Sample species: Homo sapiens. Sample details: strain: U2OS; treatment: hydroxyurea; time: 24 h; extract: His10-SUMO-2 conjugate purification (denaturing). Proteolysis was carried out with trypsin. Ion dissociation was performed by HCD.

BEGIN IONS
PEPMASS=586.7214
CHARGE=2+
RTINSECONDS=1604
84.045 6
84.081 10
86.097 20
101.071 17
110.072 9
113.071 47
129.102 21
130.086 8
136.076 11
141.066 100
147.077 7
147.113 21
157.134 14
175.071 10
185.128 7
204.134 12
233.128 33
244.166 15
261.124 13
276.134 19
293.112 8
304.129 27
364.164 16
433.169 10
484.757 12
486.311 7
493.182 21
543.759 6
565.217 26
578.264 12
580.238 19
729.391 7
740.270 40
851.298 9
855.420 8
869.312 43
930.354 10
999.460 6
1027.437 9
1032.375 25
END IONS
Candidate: (carb)-PYEC(cam)SEC(cam)GK
Certainty: almost certain, 99%
Monoisotopic mass: 1171.4274 Da
Precursor error: +0.7 ppm
Marked peaks: 84.045 -> imm(E-18); 84.081 -> imm(K-17); 113.071 -> a1; 129.102 -> y1-18; 130.086 -> y1-17; 136.076 -> imm(Y); 141.066 -> b1; 147.113 -> y1; 204.134 -> y2; 276.134 -> a2; 293.112 -> YE internal; 304.129 -> b2; 364.164 -> y3; 433.169 -> b3; 580.238 -> y5; 740.270 -> y6; 851.298 -> y7-18; 869.312 -> y7; 1032.375 -> y8